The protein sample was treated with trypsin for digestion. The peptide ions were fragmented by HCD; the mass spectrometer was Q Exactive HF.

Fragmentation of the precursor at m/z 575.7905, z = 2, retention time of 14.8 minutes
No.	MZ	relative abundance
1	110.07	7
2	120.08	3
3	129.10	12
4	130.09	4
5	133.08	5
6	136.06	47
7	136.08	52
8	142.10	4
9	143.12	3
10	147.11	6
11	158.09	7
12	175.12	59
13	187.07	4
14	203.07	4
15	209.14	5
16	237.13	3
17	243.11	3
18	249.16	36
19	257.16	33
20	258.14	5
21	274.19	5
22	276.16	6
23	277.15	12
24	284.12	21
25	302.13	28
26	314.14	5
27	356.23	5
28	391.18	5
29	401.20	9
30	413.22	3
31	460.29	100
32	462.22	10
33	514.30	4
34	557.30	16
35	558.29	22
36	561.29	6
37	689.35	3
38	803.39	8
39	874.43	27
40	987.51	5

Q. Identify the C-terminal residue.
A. Lysine (K)

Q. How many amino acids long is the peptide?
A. It has 10 residues.

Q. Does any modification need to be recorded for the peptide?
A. No, none.

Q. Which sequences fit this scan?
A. YLANQVADEK [99%]

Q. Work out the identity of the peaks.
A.
* 136.08 = imm. Y
* 249.16 = a2
* 874.43 = y8
* 277.15 = b2
* 129.10 = y1-H2O
* 462.22 = y4
* 803.39 = y7
* 561.29 = y5
* 276.16 = y2
* 147.11 = y1
* 391.18 = y3
* 258.14 = y2-H2O
* 314.14 = int ANQ
* 987.51 = y9
* 130.09 = y1-NH3
* 413.22 = int ANQV
* 689.35 = y6

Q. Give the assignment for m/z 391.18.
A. At m/z 391.18: y3, corresponding to the last 3 residues (DEK), charge 1+.

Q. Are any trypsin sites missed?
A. No missed cleavages.